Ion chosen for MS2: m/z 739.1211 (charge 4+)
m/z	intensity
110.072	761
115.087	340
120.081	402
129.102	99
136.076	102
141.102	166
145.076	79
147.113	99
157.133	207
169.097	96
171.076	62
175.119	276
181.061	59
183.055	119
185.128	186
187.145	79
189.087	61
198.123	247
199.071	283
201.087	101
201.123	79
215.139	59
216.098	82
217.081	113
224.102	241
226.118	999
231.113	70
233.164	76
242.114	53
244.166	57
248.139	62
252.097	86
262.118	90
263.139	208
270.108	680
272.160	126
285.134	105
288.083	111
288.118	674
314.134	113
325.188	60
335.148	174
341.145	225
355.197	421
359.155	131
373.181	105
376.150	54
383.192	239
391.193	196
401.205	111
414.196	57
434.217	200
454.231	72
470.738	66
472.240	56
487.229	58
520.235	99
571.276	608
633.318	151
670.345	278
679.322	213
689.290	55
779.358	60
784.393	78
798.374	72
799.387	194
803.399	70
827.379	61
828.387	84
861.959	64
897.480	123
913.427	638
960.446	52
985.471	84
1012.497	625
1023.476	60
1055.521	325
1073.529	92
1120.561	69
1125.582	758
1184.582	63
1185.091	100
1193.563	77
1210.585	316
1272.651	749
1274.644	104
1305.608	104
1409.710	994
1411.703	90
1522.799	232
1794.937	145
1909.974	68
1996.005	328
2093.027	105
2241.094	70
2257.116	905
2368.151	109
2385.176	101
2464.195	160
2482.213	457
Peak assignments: Imm-H (110.072) | Imm-F (120.081) | int(AP-CO) (141.102) | int(AI-CO) (157.133) | int(AP) (169.097) | y1 (175.119) | int(AI) (185.128) | a2 (189.087) | int(PQ-CO) (198.123) | b2-H2O (199.071) | int(SL) (201.123) | b2 (217.081) | int(PQ) (226.118) | int(FN) (262.118) | b3-H2O (270.108) | int(SAI) (272.160) | int(HF) (285.134) | b3 (288.118) | y2 (335.148) | b4-H2O (383.192) | y6-H2O++ (391.193) | b4 (401.205) | y3 (434.217) | b5-H2O (454.231) | b5 (472.240) | int(PQFN) (487.229) | y4 (571.276) | y5 (670.345) | int(PQFNSD) (689.290) | y6 (799.387) | y14++ (861.959) | y15++ (897.480) | y7 (913.427) | y8 (1012.497) | y18++ (1055.521) | y9 (1125.582) | y20-NH3++ (1184.582) | y20-NH3++ isotope (1185.091) | y10 (1272.651) | y11 (1409.710) | y12 (1522.799) | y17 (1996.005) | y18-NH3 (2093.027) | y19 (2257.116) | y20-NH3 (2368.151) | y20 (2385.176) | y21 (2482.213)
Peptide candidates:
* ESAIAPQFNSDASLLHFLVNEVHVC[Carbamidomethyl]R (prob. 99%)
Modifications: carbamidomethylation on C25
Precursor error: +0.0 ppm
Explained intensity: 71%
Backbone bonds with an ion: 22 of 25
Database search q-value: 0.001
Taxon: Spodoptera frugiperda
Precursor neutral mass: 2952.455 Da

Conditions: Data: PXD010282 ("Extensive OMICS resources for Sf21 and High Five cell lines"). The study covers Spodoptera frugiperda and Trichoplusia ni. Sample conditions: strain: Sf21; material: cells; extract: tryptic peptides, high pH reversed-phase prefractionated; method: MaxQuant Andromeda peak list, HCD FTMS. Digestion was done with trypsin. Fragment m/z values are singly charged equivalents where a charge could be assigned, and as recorded otherwise.